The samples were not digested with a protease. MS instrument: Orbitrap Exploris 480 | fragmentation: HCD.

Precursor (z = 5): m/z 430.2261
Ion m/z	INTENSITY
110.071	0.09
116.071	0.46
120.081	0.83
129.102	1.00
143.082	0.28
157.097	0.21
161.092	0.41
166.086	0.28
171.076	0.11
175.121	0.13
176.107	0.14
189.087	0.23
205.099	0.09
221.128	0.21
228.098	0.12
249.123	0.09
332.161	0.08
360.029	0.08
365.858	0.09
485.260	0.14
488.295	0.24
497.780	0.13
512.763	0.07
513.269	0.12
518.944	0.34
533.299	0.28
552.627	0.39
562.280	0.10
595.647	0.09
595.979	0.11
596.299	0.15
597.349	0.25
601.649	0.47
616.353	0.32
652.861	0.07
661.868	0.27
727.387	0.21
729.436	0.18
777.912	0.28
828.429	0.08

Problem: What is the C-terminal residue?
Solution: R, that is, arginine.

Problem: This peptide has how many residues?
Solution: The peptide has 21 residues.

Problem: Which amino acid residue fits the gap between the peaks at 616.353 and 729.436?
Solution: They sit 113.083 apart, and that matches leucine or isoleucine (L/I) (residue mass 113.084).

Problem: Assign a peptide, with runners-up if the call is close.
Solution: STGVFTTMEKAGAHLQGGAKR (confidence 0.99)

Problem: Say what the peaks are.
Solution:
129.10	GV-CO internal
120.08	imm(F)
601.65	y17+++
161.09	a2
552.63	y16+++
518.94	y15+++
616.35	y6
533.30	y11++
777.91	y15++
661.87	y13++
597.35	y12++
488.30	y5
189.09	b2
727.39	y14++
157.10	GV internal
221.13	FT-CO internal
729.44	y7
485.26	y14+++
175.12	y1
497.78	y10++
228.10	b3-H2O
171.08	b2-H2O
249.12	FT internal
110.07	imm(H)
828.43	y16++
652.86	y13-H2O++